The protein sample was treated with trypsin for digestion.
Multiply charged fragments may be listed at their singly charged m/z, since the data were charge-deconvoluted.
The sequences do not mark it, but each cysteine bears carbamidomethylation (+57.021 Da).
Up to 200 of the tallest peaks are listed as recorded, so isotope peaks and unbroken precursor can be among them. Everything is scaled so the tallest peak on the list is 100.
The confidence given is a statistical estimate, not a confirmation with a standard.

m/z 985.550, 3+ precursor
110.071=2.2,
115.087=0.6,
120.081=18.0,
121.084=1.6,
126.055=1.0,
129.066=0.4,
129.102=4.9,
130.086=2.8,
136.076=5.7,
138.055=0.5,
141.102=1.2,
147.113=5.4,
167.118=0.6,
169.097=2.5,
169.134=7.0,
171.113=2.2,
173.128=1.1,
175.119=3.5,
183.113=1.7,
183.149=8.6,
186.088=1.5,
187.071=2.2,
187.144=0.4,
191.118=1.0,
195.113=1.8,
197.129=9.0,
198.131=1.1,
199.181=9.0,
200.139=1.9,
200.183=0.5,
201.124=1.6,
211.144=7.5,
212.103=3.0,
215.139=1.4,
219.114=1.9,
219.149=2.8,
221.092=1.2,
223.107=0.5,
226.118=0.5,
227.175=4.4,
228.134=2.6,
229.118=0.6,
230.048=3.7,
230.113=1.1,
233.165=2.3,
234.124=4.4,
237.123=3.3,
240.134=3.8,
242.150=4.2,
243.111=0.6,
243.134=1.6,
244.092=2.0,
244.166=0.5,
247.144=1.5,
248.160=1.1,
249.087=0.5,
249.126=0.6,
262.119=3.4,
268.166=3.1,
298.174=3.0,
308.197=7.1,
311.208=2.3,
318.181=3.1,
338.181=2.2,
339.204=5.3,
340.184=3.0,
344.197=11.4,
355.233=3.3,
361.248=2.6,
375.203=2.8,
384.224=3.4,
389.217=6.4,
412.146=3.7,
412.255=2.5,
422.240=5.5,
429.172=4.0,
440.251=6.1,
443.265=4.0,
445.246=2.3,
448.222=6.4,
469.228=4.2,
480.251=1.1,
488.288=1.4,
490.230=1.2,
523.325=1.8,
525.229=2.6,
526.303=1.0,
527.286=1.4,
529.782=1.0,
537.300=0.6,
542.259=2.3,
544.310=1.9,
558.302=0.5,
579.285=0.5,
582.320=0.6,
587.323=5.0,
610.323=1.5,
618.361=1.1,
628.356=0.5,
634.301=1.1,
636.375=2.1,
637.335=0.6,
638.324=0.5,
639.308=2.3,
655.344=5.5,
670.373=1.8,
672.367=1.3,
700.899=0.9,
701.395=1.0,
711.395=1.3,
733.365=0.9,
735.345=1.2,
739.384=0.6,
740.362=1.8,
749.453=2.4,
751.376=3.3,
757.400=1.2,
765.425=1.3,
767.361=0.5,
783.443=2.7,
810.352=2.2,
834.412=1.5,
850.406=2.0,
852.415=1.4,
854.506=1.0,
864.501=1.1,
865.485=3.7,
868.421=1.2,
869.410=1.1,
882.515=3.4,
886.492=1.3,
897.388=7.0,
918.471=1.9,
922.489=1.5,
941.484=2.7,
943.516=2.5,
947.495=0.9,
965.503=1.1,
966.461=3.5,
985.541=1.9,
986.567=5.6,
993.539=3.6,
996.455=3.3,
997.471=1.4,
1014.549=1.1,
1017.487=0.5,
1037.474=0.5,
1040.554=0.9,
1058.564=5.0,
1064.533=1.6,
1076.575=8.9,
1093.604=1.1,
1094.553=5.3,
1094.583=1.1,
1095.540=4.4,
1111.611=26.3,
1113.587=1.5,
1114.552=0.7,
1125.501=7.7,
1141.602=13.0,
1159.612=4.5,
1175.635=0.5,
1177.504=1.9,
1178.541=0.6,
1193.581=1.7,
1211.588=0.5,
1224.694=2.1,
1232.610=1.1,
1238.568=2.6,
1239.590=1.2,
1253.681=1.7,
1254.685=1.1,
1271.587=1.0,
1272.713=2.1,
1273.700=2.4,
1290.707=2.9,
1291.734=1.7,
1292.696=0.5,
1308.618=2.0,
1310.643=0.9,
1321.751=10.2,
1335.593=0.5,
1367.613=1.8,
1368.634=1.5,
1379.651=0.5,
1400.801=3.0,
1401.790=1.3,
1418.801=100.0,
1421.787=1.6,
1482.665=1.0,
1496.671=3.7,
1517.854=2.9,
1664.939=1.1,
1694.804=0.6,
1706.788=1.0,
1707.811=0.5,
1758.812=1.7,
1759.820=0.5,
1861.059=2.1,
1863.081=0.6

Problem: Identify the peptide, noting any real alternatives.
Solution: LIQGGGEPLGATPVFVPPLPAGHSTTVTLK - confident, 99%

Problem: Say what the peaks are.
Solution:
y(1) +K: 147.113
y(3) +TL: 361.248
y(8): 886.492
y(9) +G: 943.516
y(10) +A: 1014.549
y(11) +P: 1111.611
y(12) +L: 1224.694
y(13) +P: 1321.751
y(14) +P: 1418.801
y(15) +V: 1517.854
y(16) +F: 1664.939
y(17)++ +V: 882.515
y(18) +P: 1861.059
b(2) +LI: 227.175
b(3) +Q: 355.233
b(4) +G: 412.255
b(6) +GG: 526.303
b(7) +E: 655.344
b(9) +PL: 865.485
b(10) +G: 922.489
b(11) +A: 993.539
b(12) +T: 1094.583
b(14) +PV: 1290.707
y(1)-H2O: 129.102
y(1)-NH3: 130.086
y(11)-H2O: 1093.604
y(14)-H2O: 1400.801
y(14)-H2O++: 700.899
y(14)-NH3++: 701.395
b(7)-H2O: 637.335
b(7)-NH3: 638.324
b(12)-H2O: 1076.575
b(14)-H2O: 1272.713
a(2): 199.181
int. GA: 129.066
int. PA-CO: 141.102
int. PP-CO: 167.118
int. PA: 169.097
int. PV-CO: 169.134
int. LG: 171.113
int. TV-CO: 173.128
int. TV-H2O: 183.113
int. PL-CO: 183.149
int. QG: 186.088
int. GE: 187.071
int. TL-CO: 187.144
int. PP: 195.113
int. PV: 197.129
int. TV: 201.124
int. PL: 211.144
int. GAT-H2O: 212.103
int. TL: 215.139
int. VF-CO: 219.149
int. PAG: 226.118
int. GAT: 230.113
int. IQ: 242.150
int. QGG: 243.111
int. GGE: 244.092
int. VF: 247.144
int. PLG: 268.166
int. TPV: 298.174
int. PPL: 308.197
int. PLGA: 339.204
int. PVF: 344.197
int. PLGAT: 440.251
int. PVFV: 443.265
int. TPVF: 445.246
int. PLGATP: 537.300
imm(H): 110.071
imm(F): 120.081
imm(F) isotope: 121.084
int. PV isotope: 198.131
a(2) isotope: 200.183

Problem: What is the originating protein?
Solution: Protein ILRUN (LOC118263326, A0A2H1V460, Spodoptera frugiperda), residues 115 to 144.

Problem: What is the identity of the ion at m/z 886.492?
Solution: The signal at m/z 886.492 is annotated y(8): the last 8 residues (HSTTVTLK), charge 1+.

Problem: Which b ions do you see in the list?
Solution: b2, b3, b4, b6, b7, b9, b10, b11, b12 and b14.